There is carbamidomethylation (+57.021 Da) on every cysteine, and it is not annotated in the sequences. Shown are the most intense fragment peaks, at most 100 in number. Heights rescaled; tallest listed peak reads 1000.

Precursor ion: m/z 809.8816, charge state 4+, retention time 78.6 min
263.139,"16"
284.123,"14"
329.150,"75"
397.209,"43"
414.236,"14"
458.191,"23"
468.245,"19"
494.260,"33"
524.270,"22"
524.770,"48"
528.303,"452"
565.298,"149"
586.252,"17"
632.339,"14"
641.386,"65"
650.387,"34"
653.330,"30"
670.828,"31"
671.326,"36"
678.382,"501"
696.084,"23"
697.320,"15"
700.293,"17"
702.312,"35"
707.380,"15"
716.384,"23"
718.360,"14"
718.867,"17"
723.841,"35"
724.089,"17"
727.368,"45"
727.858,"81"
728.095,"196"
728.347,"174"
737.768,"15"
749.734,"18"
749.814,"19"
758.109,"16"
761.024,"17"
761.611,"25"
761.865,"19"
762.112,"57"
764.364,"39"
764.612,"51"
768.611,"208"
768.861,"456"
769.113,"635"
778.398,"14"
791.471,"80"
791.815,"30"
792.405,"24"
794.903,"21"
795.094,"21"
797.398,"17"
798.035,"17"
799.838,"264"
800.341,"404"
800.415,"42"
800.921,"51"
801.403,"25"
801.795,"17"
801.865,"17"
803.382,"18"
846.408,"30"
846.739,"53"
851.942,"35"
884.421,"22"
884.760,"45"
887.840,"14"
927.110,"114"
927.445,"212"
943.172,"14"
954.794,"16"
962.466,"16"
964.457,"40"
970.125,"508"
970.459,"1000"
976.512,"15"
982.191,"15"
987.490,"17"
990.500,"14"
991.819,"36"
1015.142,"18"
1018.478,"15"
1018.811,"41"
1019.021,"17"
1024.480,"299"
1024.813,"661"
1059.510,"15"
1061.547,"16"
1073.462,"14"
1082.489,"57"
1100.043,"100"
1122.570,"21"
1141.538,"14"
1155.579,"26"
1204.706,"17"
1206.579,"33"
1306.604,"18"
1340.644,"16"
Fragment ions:
329.15,y2 +YF
458.19,y3 +E
586.25,y4 +Q
700.29,y5 +N
397.21,b4
851.94,b15^2
846.41,b22^3
884.42,b23^3 +N
927.11,b24^3 +Q
970.13,b25^3 +E
1024.48,b26^3 +Y
846.74,b22^3 iso1
884.76,b23^3 iso1
927.45,b24^3 iso1
970.46,b25^3 iso1
1024.81,b26^3 iso1
Sequence: GELPEHIRINDTDVIFEGEDKENQEYF
Posterior probability: 90%
Precursor mass error: +0.8 ppm
Matched intensity: 37%
Bonds covered: 7 of 26
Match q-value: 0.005
From protein: Uncharacterized protein (CHLRE_02g103550v5, A8I4H4)
Neutral mass: 3235.497 Da
Stretches of unproven order: G1-P4, E5-I15, F16-E22

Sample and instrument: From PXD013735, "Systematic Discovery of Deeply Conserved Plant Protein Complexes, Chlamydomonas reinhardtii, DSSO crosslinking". Organism(s): Chlamydomonas reinhardtii. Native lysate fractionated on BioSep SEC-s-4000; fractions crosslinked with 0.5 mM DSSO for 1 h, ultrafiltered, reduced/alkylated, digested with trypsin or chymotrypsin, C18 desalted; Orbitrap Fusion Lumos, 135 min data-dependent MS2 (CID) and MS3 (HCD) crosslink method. Enzymatic digestion was performed using chymotrypsin. Acquisition details: instrument Orbitrap Fusion Lumos, fragmentation CID.